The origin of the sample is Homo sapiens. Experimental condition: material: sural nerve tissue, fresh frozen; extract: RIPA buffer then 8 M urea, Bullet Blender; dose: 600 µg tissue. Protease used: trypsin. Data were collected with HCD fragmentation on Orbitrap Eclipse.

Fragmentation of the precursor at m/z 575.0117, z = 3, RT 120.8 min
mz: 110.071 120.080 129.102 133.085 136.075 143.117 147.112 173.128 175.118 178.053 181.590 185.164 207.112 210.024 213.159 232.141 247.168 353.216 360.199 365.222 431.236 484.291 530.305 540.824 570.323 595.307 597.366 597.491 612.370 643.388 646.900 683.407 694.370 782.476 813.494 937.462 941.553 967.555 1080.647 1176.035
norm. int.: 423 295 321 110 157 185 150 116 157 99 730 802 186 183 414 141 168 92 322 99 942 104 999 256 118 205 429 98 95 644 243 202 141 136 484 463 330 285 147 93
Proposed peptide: VLSALQAVQGLLVAQGR
Confidence: 0.99
Alternatives: none in contention
Error: -1.1 ppm
Explained intensity: 54%
Bond coverage: 12 of 16
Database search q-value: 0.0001
Protein match: Angiotensinogen (AGT, P01019)
Organism: Homo sapiens
Identified fragments:
175.118 → y1 +R
232.141 → y2 +G
360.199 → y3 +Q
431.236 → y4 +A
530.305 → y5 +V
643.388 → y6 +L
813.494 → y8 +GL
941.553 → y9 +Q
213.159 → b2 +VL
612.370 → b6
683.407 → b7 +A
782.476 → b8 +V
967.555 → b10 +QG
1080.647 → b11 +L
353.216 → b4-H2O
185.164 → a2